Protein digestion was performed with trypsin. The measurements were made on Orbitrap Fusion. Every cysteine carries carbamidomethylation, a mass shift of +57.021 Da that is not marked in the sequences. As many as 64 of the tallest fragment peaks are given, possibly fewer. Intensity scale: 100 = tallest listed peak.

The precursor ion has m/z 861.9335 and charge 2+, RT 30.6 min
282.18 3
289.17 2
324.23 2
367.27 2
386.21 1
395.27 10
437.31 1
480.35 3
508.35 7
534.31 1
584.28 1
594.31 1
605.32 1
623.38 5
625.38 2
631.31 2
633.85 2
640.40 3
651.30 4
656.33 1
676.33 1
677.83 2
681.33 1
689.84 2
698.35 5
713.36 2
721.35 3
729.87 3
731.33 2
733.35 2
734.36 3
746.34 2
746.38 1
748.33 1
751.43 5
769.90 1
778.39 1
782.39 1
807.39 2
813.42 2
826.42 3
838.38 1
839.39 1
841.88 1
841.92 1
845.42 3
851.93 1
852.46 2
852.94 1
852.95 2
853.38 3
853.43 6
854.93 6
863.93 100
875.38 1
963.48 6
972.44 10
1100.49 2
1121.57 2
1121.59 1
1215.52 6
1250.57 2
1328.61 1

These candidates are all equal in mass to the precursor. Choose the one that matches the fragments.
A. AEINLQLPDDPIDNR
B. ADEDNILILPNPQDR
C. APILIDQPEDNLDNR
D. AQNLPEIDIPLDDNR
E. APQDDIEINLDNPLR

Option: C; peptide: APILIDQPEDNLDNR. Matched b and y ions stand at 2 for A, 1 for B, 15 for C, 2 for D and 1 for E.

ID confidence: 99%
Ion assignments: 289.17: y2, 631.31: y5, 746.34: y6, 875.38: y7, 972.44: y8, 1100.49: y9, 1215.52: y10, 1328.61: y11, 721.35: y12^2+, 826.42: y14^2+, 282.18: b3, 395.27: b4, 508.35: b5, 623.38: b6, 751.43: b7, 367.27: a4, 480.35: a5, 852.94: p-18^2+, 853.43: p-17^2+, 324.23: int PIL, 437.31: int PILI